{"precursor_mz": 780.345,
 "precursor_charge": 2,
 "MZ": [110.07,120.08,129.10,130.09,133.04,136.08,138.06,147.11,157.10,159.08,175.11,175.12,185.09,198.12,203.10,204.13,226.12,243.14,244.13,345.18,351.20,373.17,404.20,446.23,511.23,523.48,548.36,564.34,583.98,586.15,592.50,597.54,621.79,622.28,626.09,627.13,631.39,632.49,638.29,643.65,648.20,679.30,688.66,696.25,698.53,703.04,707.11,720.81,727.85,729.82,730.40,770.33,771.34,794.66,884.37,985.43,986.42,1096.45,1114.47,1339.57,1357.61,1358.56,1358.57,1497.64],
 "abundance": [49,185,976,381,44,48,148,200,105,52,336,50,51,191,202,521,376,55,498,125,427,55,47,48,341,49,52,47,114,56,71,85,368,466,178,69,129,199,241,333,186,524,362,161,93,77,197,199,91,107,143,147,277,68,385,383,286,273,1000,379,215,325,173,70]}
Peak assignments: 147.11 y1; 204.13 y2; 351.20 y3; 511.23 y4; 770.33 y6; 884.37 y7; 985.43 y8; 1114.47 y9; 621.79 y10++; 1357.61 y11; 679.30 y11++; 729.82 y12++; 203.10 b2; 446.23 b4; 129.10 y1-H2O; 130.09 y1-NH3; 1096.45 y9-H2O; 1339.57 y11-H2O; 720.81 y12-H2O++; 185.09 b2-H2O; 175.11 a2; 771.34 p-H2O++; 244.13 internal-N(+0.98)K; 345.18 internal-TN(+0.98)K; 373.17 internal-N(+0.98)KE; 120.08 imm F; 133.04 imm C(cam)
Rank 1: TTN(+0.98)KETNMQC(+57.02)FGK (almost certain)
Modified residues: deamidation on N3 and carbamidomethylation on C10 | Molecular formula: C63H102N18O24S2 | Theoretical neutral mass: 1558.6756 Da | Cleavages seen: 11 of 12 | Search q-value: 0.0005 | Species: Trypanosoma brucei | Observed mass: 1558.675 Da | Stretches of unproven order: M8-Q9

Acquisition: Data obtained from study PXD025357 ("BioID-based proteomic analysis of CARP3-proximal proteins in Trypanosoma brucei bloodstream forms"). Source species: Trypanosoma brucei. Experimental condition: material: cells; time: bloodstream form. Cleavage enzyme: trypsin. Analysis was carried out on Q Exactive. Fragment peaks have been charge-reduced to 1+ wherever their charge could be determined.